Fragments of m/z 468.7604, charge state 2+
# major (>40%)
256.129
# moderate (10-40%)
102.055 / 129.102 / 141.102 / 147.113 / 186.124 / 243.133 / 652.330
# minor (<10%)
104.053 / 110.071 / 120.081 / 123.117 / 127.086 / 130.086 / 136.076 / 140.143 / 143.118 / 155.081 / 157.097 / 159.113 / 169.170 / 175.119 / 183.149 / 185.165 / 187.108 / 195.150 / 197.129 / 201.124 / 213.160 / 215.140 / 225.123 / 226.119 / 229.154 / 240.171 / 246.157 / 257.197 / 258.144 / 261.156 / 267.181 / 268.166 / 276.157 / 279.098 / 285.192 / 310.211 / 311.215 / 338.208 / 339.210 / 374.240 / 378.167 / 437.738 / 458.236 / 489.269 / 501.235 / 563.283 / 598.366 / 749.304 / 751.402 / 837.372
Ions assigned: y1 (147.11), y2 (261.16), y3 (374.24), y4 (489.27), y5 (652.33), y6 (751.40), b1 (186.12), b2 (285.19), b4 (563.28), y1-H2O (129.10), y1-NH3 (130.09), b2-H2O (267.18), b2-NH3 (268.17), a2 (257.20), int VYD (378.17), immonium Y (136.08)
Peptide candidates: {"(+57.02)-KVYDLNK": "80%", "K(+57.02)VYDLNK": "5%"}
The fragments leave the site open.
Protein match: Ester hydrolase C11orf54 (C11orf54, Q9H0W9)
Organism: Homo sapiens
Observed mass: 935.506 Da

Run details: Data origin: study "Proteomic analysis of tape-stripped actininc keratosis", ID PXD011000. Taxon: Homo sapiens. Sample details: material: skin stratum corneum (tape strip); clinical group: actinic keratosis lesion. The sample was digested using trypsin. Fragment spectra were generated by HCD and measured on Q Exactive.